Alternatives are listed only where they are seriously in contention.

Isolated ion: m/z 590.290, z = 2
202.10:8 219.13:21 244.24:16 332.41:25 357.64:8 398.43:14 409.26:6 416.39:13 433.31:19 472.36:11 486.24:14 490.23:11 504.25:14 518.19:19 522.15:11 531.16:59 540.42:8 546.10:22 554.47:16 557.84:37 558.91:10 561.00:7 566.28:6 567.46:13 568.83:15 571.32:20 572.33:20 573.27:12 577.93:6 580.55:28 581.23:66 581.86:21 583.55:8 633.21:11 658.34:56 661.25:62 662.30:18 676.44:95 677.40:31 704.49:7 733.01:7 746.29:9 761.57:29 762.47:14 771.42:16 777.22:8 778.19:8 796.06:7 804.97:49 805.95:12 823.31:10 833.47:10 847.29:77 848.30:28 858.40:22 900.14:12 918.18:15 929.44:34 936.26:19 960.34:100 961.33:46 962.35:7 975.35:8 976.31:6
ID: C(mmts)TASLSVDIPK
Match probability: 0.99
Modifications: methylthio (MMTS) blocking on C1 | Monoisotopic mass: 1178.5675 Da | Bonds covered: 7 of 10 | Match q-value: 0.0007 | Observed mass: 1178.565 Da | Order taken from the database: C1-T2, V7-D8, P10-K11
Annotation:
ion	m/z
b5	522.15
y5	571.32
prec-18^2	581.23
y6	658.34
y7	771.42
b8	823.31
y8	858.40
y9	929.44
b9	936.26

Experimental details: Sample origin: Bemisia tabaci. Sample details: material: whole adult insects; medium: cotton seedlings. Protease: trypsin. Source instrument: LTQ Orbitrap Velos. The fragment scans are low resolution (about ±0.5 m/z).